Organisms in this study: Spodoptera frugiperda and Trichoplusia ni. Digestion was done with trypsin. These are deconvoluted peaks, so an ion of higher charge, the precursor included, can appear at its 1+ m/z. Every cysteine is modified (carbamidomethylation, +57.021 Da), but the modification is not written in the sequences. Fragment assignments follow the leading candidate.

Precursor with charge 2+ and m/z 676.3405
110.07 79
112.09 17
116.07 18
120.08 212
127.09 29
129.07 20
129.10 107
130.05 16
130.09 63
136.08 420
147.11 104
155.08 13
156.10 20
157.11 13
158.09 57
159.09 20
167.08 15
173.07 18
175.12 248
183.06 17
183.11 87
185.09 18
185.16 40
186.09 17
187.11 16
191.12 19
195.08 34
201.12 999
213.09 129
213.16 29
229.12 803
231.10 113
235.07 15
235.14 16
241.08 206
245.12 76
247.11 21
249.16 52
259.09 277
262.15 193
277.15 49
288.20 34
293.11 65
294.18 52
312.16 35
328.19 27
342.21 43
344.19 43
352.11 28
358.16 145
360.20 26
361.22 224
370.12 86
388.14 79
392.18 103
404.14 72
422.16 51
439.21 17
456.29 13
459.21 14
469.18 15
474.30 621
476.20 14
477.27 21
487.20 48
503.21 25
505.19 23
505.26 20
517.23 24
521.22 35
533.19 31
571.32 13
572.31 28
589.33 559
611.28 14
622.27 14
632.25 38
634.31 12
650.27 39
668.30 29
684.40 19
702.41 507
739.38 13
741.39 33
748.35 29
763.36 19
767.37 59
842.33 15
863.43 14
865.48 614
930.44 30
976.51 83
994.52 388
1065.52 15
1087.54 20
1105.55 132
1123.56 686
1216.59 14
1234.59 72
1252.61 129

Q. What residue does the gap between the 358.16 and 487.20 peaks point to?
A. gap=129.04; residue=glutamate (E); residue mass=129.04

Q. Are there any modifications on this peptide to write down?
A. No modifications to list.

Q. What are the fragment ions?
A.
112.09,imm(R-NH3)
136.08,imm(Y)
157.11,y1-H2O
158.09,y1-NH3
175.12,y1
185.16,internal IV-CO
187.11,internal VS
201.12,a2
213.16,internal IV
229.12,b2
231.10,internal EE-CO
241.08,internal EE-H2O
245.12,y2-NH3
249.16,internal YL-CO
259.09,internal EE
262.15,y2
277.15,internal YL
293.11,internal EY
328.19,internal DIV
344.19,y3-NH3
358.16,b3
361.22,y3
370.12,internal EEE-H2O
388.14,internal EEE
392.18,internal YLD
404.14,internal EEY-H2O
422.16,internal EEY
456.29,y4-H2O
459.21,a4
474.30,y4
487.20,b4
505.26,internal YLDI
521.22,internal EYLD
571.32,y5-H2O
572.31,y5-NH3
589.33,y5
622.27,a5
632.25,b5-H2O
650.27,b5
684.40,y6-H2O
702.41,y6
763.36,b6
865.48,y7
976.51,y8-H2O
994.52,y8
1105.55,y9-H2O
1123.56,y9
1234.59,y10-H2O
1252.61,y10

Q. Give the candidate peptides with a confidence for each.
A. {"VEEEYLDIVSR": "99%"}